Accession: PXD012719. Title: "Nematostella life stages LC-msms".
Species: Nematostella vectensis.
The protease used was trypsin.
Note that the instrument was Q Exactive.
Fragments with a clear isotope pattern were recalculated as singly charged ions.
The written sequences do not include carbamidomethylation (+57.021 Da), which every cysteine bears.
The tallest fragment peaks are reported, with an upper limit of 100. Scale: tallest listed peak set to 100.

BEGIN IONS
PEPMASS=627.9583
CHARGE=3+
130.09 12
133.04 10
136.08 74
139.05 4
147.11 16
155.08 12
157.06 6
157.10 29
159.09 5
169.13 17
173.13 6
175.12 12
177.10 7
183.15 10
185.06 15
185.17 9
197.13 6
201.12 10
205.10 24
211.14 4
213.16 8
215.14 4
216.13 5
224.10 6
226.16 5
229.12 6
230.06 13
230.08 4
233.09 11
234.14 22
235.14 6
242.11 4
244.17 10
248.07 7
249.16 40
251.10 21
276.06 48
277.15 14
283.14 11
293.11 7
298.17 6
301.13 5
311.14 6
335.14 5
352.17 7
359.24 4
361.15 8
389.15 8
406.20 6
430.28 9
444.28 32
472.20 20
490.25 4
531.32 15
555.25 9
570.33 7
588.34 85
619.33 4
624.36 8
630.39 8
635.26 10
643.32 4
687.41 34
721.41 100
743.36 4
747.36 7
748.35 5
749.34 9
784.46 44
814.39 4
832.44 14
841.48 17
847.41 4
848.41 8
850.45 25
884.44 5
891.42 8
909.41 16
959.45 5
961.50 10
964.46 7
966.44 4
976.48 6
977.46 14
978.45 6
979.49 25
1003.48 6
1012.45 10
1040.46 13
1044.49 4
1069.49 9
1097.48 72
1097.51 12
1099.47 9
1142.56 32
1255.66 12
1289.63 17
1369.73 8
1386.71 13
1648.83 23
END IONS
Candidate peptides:
1. CDIGFFYEEPGHAAIR, 99%
PTMs: only the fixed ones
Mass error: +0.8 ppm
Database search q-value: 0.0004
From protein: C2 domain-containing protein (NEMVEDRAFT_v1g50268, A7SHC0)
Position in protein: 101-116
Stretches of unproven order: C1-D2, G4-F5, G11-H12, A14-I15
Peak identities: y1+ = 175.12, y3+ = 359.24, y4+ = 430.28, y6+ = 624.36, y7+ = 721.41, y8+ = 850.45, y9+ = 979.49, y9++ = 490.25, y10+ = 1142.56, y11+ = 1289.63, y13++ = 747.36, b2+ = 276.06, b3+ = 389.15, y8-H2O+ = 832.44, a1+ = 133.04, a2+ = 248.07, a3+ = 361.15, int. GFF = 352.17, Y immonium = 136.08